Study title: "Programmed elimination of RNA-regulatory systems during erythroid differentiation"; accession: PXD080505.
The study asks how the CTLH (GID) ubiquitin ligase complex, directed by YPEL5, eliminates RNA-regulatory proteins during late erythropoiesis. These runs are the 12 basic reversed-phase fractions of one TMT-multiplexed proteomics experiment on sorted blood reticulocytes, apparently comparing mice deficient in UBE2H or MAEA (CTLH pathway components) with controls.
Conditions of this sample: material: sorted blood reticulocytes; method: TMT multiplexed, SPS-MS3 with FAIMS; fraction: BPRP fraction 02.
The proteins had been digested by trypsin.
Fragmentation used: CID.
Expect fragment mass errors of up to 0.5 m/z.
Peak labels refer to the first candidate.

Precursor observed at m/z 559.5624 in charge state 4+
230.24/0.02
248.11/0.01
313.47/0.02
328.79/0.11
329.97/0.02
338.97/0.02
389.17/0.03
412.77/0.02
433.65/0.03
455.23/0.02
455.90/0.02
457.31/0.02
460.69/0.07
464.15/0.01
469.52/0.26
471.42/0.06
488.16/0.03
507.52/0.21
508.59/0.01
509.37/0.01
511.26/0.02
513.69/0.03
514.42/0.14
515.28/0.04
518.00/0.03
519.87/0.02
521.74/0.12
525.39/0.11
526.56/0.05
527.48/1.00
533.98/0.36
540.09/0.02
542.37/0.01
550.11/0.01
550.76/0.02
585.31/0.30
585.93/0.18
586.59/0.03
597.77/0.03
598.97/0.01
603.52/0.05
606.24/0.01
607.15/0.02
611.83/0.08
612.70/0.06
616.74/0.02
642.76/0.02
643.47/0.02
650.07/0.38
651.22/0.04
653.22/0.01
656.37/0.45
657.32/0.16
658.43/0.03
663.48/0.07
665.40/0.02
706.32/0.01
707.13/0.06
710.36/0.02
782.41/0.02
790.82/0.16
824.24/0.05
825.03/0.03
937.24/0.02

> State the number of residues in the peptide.
19 amino acid residues.

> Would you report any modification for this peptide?
Yes, the peptide carries a TMT 6/10/11-plex tag on K13.

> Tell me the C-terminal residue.
Arginine, symbol R.

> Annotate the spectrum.
y3 389.17, y6 656.37, y6^2 328.79, y7^2 507.52, y9^2 585.31, y10^2 650.07, b8 824.24, b8^2 412.77, b9^2 469.52, b10^2 533.98, b12^2 611.83, b13^2 790.82, b13^3 527.48, y6 M+1 657.32

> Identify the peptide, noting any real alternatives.
SHAEDLGNLEGVK[TMT6plex]PAVLTR
Match probability: 99%